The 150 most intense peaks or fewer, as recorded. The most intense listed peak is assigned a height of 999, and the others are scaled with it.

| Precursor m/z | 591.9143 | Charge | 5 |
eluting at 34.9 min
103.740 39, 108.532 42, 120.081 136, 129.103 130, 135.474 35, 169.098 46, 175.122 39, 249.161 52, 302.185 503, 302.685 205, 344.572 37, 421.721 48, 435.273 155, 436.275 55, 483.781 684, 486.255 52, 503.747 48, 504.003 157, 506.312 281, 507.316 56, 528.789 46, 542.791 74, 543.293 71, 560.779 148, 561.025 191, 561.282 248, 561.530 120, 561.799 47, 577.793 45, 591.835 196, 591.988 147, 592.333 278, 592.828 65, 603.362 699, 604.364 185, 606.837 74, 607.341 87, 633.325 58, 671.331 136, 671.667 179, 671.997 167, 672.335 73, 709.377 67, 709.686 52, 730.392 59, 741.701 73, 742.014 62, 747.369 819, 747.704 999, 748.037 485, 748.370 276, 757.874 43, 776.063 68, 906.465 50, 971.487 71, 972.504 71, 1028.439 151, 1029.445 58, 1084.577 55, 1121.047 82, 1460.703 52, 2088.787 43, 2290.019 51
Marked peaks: 175.122 (y1 +R), 435.273 (y3 +FL), 506.312 (y4 +A), 603.362 (y5 +P), 302.185 (y5^2+), 421.721 (b7^2+), 971.487 (b8 +E), 1084.577 (b9 +I), 542.791 (b9^2+), 606.837 (b10^2+ +K), 671.331 (b17^3+), 747.369 (b19^3+ +LD), 169.098 (int. PA), 486.255 (int. KDEL), 120.081 (Imm-F), 302.685 (y5^2+ isotope), 436.275 (y3 isotope), 507.316 (y4 isotope), 543.293 (b9^2+ isotope), 604.364 (y5 isotope), 607.341 (b10^2+ isotope), 671.667 (b17^3+ isotope), 671.997 (b17^3+ 2nd isotope), 672.335 (b17^3+ 3rd isotope), 747.704 (b19^3+ isotope), 748.037 (b19^3+ 2nd isotope), 748.370 (b19^3+ 3rd isotope)
Peptide call: ERAKDELEIKPFTSHDDLDIPAFLR
Posterior probability: 90%
Other possibilities: none found
Mods: none | Formula: C132H207N35O42 | Precursor error: +7.2 ppm | Explained intensity: 61% | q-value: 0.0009 | Residues whose order the peaks leave open: E1-L7, P11-D17, L18-D19, F23-L24

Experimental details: This one is from Desulfofundulus sp. TPOSR. The sample: strain: TPOSR (DSM 110707); genome: GCF_011393055.1; material: cells; treatment: lactate (20 mM) as electron donor; time: mid-exponential phase. The protease here was trypsin. Instrument: Orbitrap Exploris 480, HCD.